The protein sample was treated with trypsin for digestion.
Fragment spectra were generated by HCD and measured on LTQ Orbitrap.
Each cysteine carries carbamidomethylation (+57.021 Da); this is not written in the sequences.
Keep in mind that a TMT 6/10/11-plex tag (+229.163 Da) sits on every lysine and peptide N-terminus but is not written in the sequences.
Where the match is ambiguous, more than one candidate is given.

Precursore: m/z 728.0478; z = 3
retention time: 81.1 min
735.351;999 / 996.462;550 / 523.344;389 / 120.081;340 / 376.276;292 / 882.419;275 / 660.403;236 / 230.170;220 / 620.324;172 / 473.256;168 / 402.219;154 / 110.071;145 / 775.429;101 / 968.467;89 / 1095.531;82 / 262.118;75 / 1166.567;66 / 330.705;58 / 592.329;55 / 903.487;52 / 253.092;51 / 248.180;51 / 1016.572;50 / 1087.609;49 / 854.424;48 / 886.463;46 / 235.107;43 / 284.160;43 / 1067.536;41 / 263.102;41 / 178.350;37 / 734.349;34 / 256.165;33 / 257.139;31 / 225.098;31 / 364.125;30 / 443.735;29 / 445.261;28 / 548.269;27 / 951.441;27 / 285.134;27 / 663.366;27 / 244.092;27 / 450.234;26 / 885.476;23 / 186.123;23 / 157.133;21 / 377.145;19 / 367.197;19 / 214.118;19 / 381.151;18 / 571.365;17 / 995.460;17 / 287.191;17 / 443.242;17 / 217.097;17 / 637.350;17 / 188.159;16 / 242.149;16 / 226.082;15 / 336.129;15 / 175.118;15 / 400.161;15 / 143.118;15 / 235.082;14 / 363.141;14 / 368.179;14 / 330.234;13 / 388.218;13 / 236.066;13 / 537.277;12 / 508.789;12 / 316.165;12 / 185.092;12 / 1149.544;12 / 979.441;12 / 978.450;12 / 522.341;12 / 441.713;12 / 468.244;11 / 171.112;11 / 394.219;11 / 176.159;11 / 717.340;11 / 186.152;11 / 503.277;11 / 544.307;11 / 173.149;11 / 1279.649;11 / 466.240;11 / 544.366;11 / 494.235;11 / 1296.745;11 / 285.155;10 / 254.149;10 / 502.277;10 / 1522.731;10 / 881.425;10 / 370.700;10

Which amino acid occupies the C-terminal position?
Lysine (K).

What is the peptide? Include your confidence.
GDAFDFNVALQDHFK
Match probability: 99%

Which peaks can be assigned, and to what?
376.276 -> y1, 523.344 -> y2, 660.403 -> y3, 330.705 -> y3++, 775.429 -> y4, 388.218 -> y4++, 903.487 -> y5, 1016.572 -> y6, 508.789 -> y6++, 1087.609 -> y7, 544.307 -> y7++, 287.191 -> b1, 402.219 -> b2, 473.256 -> b3, 620.324 -> b4, 735.351 -> b5, 882.419 -> b6, 996.462 -> b7, 1095.531 -> b8, 1166.567 -> b9, 1279.649 -> b10, 1522.731 -> b12, 885.476 -> y5-H2O, 886.463 -> y5-NH3, 443.242 -> y5-H2O++, 443.735 -> y5-NH3++, 717.340 -> b5-H2O, 978.450 -> b7-H2O, 979.441 -> b7-NH3, 1149.544 -> b9-NH3, 445.261 -> a3, 592.329 -> a4, 854.424 -> a6, 968.467 -> a7, 1067.536 -> a8, 143.118 -> internal VA-CO, 171.112 -> internal VA, 186.123 -> internal NV-CO, 214.118 -> internal NV, 225.098 -> internal DH-CO, 235.107 -> internal FD-CO, 242.149 -> internal LQ, 244.092 -> internal QD, 253.092 -> internal DH, 257.139 -> internal HF-CO, 262.118 -> internal FN, 263.102 -> internal FD, 285.134 -> internal HF, 285.155 -> internal NVA, 377.145 -> internal DFN, 381.151 -> internal QDH, 400.161 -> internal DHF, 494.235 -> internal LQDH, 110.071 -> imm H, 120.081 -> imm F, 230.170 -> intact tag

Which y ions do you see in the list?
y1, y2, y3, y4, y5, y6 and y7.